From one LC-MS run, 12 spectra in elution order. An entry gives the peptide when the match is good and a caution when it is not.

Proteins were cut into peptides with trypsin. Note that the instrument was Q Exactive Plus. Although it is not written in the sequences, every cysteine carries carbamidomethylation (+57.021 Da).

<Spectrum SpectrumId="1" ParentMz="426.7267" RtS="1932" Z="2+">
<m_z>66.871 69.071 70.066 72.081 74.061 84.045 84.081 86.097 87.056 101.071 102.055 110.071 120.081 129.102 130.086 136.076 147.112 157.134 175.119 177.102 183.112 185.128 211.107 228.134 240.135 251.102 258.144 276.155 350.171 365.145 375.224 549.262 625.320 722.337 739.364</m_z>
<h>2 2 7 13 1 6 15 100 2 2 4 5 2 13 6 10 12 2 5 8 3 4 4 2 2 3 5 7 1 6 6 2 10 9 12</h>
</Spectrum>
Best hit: INSYVEK
Probability correct: 0.85
Modified residues: none
Matched intensity: 84%
Cleavages seen: 5 of 6
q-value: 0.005
Annotation: immonium V = 72.081 | immonium E-H2O = 84.045 | immonium K-NH3 = 84.081 | immonium L/I = 86.097 | immonium N = 87.056 | immonium E = 102.055 | y1-H2O = 129.102 | y1-NH3 = 130.086 | immonium Y = 136.076 | y1 = 147.112 | b2-NH3 = 211.107 | b2 = 228.134 | int(SY) = 251.102 | y2-H2O = 258.144 | y2 = 276.155 | int(SYV) = 350.171 | int(NSY) = 365.145 | y3 = 375.224 | y5 = 625.320 | y6-NH3 = 722.337 | y6 = 739.364

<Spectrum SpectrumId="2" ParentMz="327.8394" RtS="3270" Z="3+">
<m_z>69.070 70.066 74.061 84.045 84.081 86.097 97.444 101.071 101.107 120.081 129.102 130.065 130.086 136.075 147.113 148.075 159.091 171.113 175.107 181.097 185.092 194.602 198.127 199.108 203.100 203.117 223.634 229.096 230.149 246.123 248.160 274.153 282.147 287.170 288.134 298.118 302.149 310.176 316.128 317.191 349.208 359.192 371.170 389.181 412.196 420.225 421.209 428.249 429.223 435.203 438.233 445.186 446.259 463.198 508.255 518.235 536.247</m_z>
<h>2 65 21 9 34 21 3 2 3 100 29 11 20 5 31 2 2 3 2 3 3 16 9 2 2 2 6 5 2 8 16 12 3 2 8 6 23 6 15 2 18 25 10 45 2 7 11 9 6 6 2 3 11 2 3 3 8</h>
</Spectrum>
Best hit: no reliable match

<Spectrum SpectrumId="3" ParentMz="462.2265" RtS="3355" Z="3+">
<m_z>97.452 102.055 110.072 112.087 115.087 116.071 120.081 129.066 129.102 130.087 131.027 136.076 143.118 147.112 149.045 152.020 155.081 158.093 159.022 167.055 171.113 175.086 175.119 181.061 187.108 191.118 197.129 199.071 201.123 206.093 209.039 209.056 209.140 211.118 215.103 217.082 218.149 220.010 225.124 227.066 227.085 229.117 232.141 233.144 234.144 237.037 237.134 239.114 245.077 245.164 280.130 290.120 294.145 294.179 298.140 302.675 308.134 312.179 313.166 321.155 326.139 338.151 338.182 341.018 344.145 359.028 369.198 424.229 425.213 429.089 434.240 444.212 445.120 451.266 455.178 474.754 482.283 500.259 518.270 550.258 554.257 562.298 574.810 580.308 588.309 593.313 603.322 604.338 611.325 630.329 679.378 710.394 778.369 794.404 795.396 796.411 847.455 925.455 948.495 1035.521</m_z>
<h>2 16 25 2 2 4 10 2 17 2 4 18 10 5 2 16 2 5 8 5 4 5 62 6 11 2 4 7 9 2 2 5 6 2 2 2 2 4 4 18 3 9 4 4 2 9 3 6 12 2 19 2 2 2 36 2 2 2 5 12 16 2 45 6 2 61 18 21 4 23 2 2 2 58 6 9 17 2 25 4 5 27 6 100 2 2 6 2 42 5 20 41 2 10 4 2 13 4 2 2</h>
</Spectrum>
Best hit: unassigned
Part of the spectrum fits: EDVELYR, 2+, precursor 462.23. Ions: y1 = 175.119 | b2 = 245.077 | y2 = 338.182 | b3 = 344.145 | y3 = 451.266 | y4 = 580.308 | y5 = 679.378 | y6 = 794.404

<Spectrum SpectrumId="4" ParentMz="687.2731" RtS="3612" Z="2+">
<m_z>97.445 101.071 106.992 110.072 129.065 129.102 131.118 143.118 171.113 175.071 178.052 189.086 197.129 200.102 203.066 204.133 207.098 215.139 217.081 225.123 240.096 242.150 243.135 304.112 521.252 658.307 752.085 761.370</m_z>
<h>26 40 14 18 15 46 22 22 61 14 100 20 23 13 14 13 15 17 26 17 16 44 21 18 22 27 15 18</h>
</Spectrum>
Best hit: unidentified

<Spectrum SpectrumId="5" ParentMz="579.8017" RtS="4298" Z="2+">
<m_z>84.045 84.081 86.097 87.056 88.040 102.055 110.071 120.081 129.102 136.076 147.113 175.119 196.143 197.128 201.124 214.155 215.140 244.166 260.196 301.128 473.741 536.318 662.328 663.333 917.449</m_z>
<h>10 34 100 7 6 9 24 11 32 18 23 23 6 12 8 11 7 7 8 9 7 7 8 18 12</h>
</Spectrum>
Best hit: unassigned

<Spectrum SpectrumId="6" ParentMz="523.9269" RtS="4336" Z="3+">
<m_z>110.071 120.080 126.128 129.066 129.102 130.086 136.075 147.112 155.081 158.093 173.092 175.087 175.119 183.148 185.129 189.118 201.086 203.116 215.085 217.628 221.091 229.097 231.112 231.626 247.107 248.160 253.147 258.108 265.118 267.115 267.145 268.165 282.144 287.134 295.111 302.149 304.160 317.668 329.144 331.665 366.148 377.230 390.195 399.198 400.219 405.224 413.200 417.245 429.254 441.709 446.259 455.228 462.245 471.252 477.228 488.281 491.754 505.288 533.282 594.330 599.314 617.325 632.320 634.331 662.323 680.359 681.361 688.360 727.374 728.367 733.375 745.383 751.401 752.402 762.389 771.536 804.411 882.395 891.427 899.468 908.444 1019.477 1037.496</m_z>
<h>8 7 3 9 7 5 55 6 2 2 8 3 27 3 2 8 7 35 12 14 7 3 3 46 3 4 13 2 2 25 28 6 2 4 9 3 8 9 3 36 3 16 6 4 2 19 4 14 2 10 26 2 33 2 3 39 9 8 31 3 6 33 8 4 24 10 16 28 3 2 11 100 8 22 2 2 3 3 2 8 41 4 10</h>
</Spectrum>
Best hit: unknown

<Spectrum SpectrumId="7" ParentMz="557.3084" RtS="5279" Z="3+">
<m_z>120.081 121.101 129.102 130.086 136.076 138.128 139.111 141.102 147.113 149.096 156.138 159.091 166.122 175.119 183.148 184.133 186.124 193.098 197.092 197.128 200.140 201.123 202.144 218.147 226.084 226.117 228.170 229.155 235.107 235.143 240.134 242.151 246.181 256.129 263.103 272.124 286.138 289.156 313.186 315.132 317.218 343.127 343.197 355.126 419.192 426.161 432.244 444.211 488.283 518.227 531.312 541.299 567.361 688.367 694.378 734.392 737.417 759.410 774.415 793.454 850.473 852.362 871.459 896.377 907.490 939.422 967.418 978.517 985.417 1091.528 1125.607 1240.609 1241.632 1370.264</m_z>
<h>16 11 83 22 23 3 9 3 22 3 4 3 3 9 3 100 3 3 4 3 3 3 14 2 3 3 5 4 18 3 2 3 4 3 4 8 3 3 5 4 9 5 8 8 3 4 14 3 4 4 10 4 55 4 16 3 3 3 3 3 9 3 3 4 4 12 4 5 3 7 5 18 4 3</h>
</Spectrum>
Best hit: no reliable match

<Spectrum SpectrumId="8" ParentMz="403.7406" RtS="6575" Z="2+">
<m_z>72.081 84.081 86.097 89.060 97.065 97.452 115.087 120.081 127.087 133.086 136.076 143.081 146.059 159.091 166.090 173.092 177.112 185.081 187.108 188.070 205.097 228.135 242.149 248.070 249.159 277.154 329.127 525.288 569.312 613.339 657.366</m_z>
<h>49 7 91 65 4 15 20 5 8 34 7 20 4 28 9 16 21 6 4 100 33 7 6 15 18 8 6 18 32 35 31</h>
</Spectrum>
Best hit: no reliable match

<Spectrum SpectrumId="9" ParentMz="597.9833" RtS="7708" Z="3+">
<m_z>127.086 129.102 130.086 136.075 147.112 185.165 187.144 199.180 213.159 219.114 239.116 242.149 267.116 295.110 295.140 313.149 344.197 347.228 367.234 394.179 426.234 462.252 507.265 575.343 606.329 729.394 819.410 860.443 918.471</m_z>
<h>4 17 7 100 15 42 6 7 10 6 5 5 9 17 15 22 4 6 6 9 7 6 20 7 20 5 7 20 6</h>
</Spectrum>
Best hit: unknown

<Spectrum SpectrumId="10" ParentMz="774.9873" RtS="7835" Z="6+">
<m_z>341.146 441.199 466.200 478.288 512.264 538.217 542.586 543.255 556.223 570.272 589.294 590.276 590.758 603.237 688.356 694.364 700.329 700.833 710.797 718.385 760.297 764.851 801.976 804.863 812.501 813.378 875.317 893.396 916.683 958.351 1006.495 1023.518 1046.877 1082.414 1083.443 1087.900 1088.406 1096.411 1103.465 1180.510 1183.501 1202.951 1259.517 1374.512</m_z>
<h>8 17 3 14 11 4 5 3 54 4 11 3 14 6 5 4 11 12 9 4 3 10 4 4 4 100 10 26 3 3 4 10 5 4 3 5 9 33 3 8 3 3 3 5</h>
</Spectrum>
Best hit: unidentified

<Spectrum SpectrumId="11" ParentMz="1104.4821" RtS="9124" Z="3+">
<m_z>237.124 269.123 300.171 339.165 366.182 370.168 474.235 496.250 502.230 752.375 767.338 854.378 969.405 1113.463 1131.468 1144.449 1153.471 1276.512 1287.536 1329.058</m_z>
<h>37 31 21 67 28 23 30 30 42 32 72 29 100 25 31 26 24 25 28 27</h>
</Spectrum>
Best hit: unassigned

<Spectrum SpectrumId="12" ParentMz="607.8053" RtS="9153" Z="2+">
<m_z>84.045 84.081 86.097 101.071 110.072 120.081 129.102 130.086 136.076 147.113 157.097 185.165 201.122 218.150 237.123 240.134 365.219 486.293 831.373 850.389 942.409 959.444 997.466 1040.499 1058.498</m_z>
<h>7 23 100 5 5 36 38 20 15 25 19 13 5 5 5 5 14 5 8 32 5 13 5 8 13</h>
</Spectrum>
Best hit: no reliable match